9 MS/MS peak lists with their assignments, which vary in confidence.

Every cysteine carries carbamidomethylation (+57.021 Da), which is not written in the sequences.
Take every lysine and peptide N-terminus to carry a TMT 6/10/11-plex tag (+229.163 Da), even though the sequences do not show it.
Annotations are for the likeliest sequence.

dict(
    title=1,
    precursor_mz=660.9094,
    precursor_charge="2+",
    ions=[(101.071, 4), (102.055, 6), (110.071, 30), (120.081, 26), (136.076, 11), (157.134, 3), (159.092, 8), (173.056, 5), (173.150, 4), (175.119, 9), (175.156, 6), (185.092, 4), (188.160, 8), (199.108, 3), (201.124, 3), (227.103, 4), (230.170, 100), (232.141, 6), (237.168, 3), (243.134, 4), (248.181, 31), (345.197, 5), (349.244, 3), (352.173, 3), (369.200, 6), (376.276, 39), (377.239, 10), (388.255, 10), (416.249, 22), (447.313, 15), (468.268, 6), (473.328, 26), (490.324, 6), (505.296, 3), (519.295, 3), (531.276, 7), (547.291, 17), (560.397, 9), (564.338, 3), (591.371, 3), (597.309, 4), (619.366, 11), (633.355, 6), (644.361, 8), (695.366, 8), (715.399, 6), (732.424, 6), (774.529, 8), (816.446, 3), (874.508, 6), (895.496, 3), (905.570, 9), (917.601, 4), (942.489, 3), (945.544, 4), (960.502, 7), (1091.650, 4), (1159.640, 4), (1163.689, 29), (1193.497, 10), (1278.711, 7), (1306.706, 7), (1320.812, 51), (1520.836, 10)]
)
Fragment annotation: {"y1 +K": 376.276, "y2 +A": 447.313, "y3 +L": 560.397, "y5 +LT": 774.529, "y6 +M": 905.570, "b1 +W": 416.249, "b2 +M": 547.291, "b5 +LTL": 874.508, "b6 +A": 945.544, "a1": 388.255, "a2": 519.295, "p": 1320.812, "Imm-W": 159.092, "intact tag": 230.170}
Potential peptides: {"WMLTLAK": "highly likely, 95%"}
Monoisotopic mass: 1319.8041 Da
Bonds covered: 5 of 6

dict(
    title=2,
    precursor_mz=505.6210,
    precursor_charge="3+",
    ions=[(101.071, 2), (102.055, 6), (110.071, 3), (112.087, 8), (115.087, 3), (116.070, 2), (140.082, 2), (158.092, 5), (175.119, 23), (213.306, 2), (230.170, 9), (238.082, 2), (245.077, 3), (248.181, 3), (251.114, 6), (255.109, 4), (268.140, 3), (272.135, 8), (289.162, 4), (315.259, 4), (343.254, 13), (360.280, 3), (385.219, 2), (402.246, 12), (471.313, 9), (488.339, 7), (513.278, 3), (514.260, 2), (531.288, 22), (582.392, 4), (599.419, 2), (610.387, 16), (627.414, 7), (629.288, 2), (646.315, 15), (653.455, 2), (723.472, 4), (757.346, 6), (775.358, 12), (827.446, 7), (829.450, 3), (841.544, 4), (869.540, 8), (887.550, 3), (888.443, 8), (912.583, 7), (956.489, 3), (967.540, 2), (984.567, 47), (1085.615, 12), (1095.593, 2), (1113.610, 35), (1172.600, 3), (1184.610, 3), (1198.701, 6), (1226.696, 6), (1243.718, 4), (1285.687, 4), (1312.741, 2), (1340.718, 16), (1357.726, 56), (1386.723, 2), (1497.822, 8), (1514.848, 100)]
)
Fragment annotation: {"y1 +R": 175.119, "y2 +N": 289.162, "y3 +L": 402.246, "y4 +E": 531.288, "y5 +D": 646.315, "y6 +E": 775.358, "y7 +L": 888.443, "y9 +QR": 1172.600, "b1 +L": 343.254, "b2 +Q": 471.313, "b3 +R": 627.414, "b5 +LE": 869.540, "b6 +D": 984.567, "b7 +E": 1113.610, "b8 +L": 1226.696, "y1-NH3": 158.092, "y2-NH3": 272.135, "y3-NH3": 385.219, "y4-H2O": 513.278, "y4-NH3": 514.260, "y5-NH3": 629.288, "y6-H2O": 757.346, "b3-NH3": 610.387, "b4-NH3": 723.472, "b6-NH3": 967.540, "b7-H2O": 1095.593, "a1": 315.259, "a3": 599.419, "a5": 841.544, "a7": 1085.615, "a8": 1198.701, "p": 1514.848, "int(ED)": 245.077, "Imm-Q": 101.071, "Imm-E": 102.055, "Imm-R-NH3": 112.087, "intact tag": 230.170}
Potential peptides: {"LQRLEDELNR": "almost certain, 99%"}
Monoisotopic mass: 1513.8415 Da
Bonds covered: 9 of 9

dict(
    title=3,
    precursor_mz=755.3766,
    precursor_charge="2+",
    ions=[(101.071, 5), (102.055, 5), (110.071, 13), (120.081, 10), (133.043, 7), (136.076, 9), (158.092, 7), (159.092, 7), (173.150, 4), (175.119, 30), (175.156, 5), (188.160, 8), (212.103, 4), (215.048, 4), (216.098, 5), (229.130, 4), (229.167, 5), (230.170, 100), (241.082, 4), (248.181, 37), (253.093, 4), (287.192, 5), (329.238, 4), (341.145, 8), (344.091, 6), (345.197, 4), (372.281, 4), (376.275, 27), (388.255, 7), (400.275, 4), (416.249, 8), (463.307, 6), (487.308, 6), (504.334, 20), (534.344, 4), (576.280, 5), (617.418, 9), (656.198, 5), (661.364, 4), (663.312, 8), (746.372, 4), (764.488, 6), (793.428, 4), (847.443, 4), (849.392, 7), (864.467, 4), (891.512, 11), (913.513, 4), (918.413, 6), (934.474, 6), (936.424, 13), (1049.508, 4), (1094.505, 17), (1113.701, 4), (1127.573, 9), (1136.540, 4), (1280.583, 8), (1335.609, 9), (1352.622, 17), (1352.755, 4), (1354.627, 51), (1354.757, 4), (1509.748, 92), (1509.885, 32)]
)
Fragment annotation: {"y1 +R": 175.119, "y6": 661.364, "y7 +W": 847.443, "y8 +S": 934.474, "y9 +C": 1094.505, "b1 +W": 416.249, "b2 +C": 576.280, "b3 +S": 663.312, "b4 +W": 849.392, "b5 +S": 936.424, "b6 +L": 1049.508, "b7 +S": 1136.540, "y1-NH3": 158.092, "y2-NH3": 229.130, "b5-H2O": 918.413, "a1": 388.255, "p-H2O 2+": 746.372, "p": 1509.748, "Imm-Q": 101.071, "Imm-C(cam)": 133.043, "Imm-W": 159.092, "intact tag": 230.170}
Potential peptides: {"WCSWSLSQAR": "almost certain, 99%"}
Monoisotopic mass: 1508.7397 Da
Bonds covered: 8 of 9

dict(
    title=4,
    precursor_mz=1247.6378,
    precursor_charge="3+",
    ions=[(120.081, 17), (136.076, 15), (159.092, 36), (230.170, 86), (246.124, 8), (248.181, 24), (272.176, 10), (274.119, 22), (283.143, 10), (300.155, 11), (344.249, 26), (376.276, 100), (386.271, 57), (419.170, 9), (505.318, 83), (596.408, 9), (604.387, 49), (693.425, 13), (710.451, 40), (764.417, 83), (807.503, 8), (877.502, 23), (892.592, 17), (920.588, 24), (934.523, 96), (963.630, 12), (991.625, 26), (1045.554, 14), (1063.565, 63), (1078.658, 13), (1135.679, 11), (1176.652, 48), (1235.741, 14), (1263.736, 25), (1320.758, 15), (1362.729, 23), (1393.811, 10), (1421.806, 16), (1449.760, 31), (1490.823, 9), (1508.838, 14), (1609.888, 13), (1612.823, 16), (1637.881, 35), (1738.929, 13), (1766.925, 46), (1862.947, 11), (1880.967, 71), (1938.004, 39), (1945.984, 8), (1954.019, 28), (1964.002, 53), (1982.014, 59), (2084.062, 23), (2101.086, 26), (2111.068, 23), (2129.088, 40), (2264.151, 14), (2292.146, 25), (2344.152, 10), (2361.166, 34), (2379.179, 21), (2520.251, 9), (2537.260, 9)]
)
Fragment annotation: {"y1 +K": 376.276, "y2 +E": 505.318, "y3 +V": 604.387, "y4 +C": 764.417, "y5 +L": 877.502, "y6 +G": 934.523, "y7 +E": 1063.565, "y8 +L": 1176.652, "y9 +W": 1362.729, "y10 +S": 1449.760, "y11 +Y": 1612.823, "b1 +R": 386.271, "b3 +PL": 596.408, "b4 +N": 710.451, "b5 +P": 807.503, "b6 +L": 920.588, "b7 +A": 991.625, "b8 +S": 1078.658, "b9 +G": 1135.679, "b10 +Q": 1263.736, "b11 +G": 1320.758, "b12 +T": 1421.806, "b13 +S": 1508.838, "b14 +E": 1637.881, "b15 +E": 1766.925, "b16 +N": 1880.967, "b17 +T": 1982.014, "b18 +F": 2129.088, "b19 +Y": 2292.146, "b20 +S": 2379.179, "y7-H2O": 1045.554, "b4-NH3": 693.425, "b13-H2O": 1490.823, "b16-H2O": 1862.947, "b17-H2O": 1964.002, "b18-H2O": 2111.068, "b20-H2O": 2361.166, "a6": 892.592, "a7": 963.630, "a10": 1235.741, "a12": 1393.811, "a14": 1609.888, "a15": 1738.929, "a17": 1954.019, "a18": 2101.086, "a19": 2264.151, "int(SW-CO)": 246.124, "int(SW)": 274.119, "int(LEG)": 300.155, "Imm-F": 120.081, "Imm-Y": 136.076, "Imm-W": 159.092, "intact tag": 230.170}
Potential peptides: {"RPLNPLASGQGTSEENTFYSWLEGLCVEK": "almost certain, 99%"}
Monoisotopic mass: 3739.8922 Da
Bonds covered: 27 of 28

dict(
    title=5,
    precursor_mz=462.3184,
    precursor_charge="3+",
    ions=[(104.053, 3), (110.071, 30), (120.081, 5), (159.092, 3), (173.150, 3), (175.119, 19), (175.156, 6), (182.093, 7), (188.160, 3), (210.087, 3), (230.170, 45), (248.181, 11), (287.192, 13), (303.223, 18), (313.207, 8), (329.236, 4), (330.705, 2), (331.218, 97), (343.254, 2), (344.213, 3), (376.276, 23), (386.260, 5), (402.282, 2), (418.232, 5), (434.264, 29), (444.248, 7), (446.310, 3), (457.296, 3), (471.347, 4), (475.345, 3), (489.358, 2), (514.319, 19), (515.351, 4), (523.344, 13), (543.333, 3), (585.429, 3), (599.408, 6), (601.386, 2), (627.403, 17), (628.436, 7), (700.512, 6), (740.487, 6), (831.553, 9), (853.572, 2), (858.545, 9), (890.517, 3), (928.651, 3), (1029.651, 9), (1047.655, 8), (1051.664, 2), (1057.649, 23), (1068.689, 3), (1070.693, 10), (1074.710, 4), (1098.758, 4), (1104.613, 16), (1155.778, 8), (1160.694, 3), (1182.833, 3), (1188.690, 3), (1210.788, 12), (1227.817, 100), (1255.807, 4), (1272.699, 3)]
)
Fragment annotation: {"y1 +R": 175.119, "y6": 928.651, "y8 +GL": 1098.758, "b1 +G": 287.192, "b2 +G": 344.213, "b3 +L": 457.296, "b4 +G": 514.319, "b5 +L": 627.403, "b6 +I": 740.487, "b7 +L": 853.572, "y2-NH3": 515.351, "y3-NH3": 628.436, "a5": 599.408, "intact tag": 230.170}
Potential peptides: {"GGLGLILKR": "about even, 55%", "GLNLLIRK": "less likely, 30%"}

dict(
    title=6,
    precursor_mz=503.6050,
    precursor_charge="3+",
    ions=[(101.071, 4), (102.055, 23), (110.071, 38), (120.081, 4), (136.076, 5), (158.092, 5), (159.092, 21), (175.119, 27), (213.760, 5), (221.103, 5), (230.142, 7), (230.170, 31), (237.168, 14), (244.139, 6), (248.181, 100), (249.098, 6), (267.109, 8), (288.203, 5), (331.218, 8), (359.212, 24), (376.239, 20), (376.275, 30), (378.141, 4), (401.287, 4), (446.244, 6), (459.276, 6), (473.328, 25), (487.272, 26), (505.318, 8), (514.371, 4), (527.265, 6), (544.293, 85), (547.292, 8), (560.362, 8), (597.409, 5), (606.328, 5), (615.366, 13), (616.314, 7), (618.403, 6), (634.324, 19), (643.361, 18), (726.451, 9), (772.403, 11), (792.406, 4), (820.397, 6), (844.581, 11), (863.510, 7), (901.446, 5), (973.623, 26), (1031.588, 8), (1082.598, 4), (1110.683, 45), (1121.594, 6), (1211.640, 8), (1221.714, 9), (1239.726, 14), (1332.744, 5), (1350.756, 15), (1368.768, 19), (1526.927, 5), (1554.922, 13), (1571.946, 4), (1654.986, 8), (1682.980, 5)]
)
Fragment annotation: {"y1 +K": 376.275, "y2 +P": 473.328, "y2 2+": 237.168, "y3 +S": 560.362, "b2 +SE": 446.244, "b3 +T": 547.292, "b4 +S": 634.324, "b5 +W": 820.397, "b4-H2O": 616.314, "a4": 606.328, "a5": 792.406, "Imm-E": 102.055, "Imm-W": 159.092, "intact tag": 230.170}
Potential peptides: {"SETSWESPK": "almost certain, 98%"}
Monoisotopic mass: 1507.7924 Da
Bonds covered: 7 of 8

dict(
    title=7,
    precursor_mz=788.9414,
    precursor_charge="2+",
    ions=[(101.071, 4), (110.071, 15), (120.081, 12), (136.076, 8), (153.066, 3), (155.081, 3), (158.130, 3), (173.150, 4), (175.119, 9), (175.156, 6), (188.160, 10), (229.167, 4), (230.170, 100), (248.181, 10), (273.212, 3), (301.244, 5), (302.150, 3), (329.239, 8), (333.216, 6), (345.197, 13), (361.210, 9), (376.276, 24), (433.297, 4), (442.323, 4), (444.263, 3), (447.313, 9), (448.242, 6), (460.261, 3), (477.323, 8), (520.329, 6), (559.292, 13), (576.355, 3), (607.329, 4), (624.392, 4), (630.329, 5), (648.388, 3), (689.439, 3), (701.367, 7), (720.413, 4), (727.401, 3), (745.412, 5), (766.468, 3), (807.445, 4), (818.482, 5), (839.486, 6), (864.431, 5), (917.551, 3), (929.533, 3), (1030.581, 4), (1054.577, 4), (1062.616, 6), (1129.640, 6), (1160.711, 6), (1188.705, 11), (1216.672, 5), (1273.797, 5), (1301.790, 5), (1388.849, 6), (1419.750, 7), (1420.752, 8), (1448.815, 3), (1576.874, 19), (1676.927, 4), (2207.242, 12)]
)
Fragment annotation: {"y1 +R": 175.119, "y10": 1129.640, "y11 +S": 1216.672, "b1 +M": 361.210, "b2 +S": 448.242, "b5 +PVT": 745.412, "b7 +IA": 929.533, "b5-H2O": 727.401, "a1": 333.216, "p": 1576.874, "intact tag": 230.170}
Potential peptides: {"MSPVTIALISCR": "highly likely, 90%"}
Monoisotopic mass: 1575.8680 Da
Bonds covered: 5 of 11

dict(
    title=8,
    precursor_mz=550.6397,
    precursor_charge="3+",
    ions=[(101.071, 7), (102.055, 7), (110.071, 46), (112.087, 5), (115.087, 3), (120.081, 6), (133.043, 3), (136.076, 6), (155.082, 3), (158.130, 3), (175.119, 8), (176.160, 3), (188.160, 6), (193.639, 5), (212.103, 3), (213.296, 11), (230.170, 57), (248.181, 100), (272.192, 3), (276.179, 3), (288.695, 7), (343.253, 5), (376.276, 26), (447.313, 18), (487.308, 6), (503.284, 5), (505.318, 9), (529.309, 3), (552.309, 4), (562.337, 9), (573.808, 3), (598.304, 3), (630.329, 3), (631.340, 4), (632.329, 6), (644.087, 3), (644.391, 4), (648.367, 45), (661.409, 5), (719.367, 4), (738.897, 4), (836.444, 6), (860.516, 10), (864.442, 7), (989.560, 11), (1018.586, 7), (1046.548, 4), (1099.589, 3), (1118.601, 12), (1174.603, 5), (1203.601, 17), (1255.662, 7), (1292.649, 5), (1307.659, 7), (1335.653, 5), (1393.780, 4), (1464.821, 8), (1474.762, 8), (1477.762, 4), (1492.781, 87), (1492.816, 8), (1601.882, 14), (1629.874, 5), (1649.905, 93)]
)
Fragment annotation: {"y1 +K": 376.276, "y2 +A": 447.313, "y3 +D": 562.337, "y4 +V": 661.409, "y7 +SNR": 1018.586, "y9 +CE": 1307.659, "b1 +L": 343.253, "b2 +C": 503.284, "b3 +E": 632.329, "b8": 1203.601, "p": 1649.905, "Imm-E": 102.055, "Imm-R-NH3": 112.087, "Imm-C(cam)": 133.043, "intact tag": 230.170}
Potential peptides: {"LCESNRVDAK": "highly likely, 90%"}
Monoisotopic mass: 1648.8972 Da
Bonds covered: 7 of 9

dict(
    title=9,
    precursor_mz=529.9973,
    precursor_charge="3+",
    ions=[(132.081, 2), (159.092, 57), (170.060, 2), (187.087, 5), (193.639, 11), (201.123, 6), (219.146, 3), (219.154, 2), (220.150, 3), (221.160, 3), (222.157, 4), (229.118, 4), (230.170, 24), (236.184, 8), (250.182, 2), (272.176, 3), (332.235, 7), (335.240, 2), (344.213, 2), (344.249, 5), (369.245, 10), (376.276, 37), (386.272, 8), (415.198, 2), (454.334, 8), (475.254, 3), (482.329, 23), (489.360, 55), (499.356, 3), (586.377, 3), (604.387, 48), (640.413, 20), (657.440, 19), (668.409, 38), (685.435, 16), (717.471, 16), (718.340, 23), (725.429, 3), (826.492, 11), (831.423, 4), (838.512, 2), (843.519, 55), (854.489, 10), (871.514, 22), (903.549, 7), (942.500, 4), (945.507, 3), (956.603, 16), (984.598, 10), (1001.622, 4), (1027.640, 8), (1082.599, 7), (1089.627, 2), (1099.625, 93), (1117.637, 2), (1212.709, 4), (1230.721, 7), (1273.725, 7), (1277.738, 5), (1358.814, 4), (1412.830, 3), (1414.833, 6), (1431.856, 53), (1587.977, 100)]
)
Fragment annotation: {"y1 +K": 376.276, "y2 +L": 489.360, "y3 +D": 604.387, "y4 +L": 717.471, "y5 +W": 903.549, "y6 +W": 1089.627, "b1 +R": 386.272, "b1 2+": 193.639, "b2 +L": 499.356, "b2 2+": 250.182, "b3 +W": 685.435, "b4 +W": 871.514, "b5 +L": 984.598, "b6 +D": 1099.625, "b7 +L": 1212.709, "y3-H2O": 586.377, "b2-NH3": 482.329, "b3-NH3": 668.409, "b4-NH3": 854.489, "b6-NH3": 1082.599, "a3": 657.440, "a4": 843.519, "a5": 956.603, "p": 1587.977, "int(LD-CO)": 201.123, "int(LD)": 229.118, "int(WLD)": 415.198, "Imm-W": 159.092, "intact tag": 230.170}
Potential peptides: {"RLWWLDLK": "almost certain, 99%"}
Monoisotopic mass: 1586.9703 Da
Bonds covered: 7 of 7

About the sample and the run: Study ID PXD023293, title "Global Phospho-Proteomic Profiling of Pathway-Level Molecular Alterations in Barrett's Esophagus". Species sampled: Homo sapiens. The peptides result from digestion with trypsin. Acquired on Q Exactive HF-X. Fragments with a clear isotope pattern were recalculated as singly charged ions.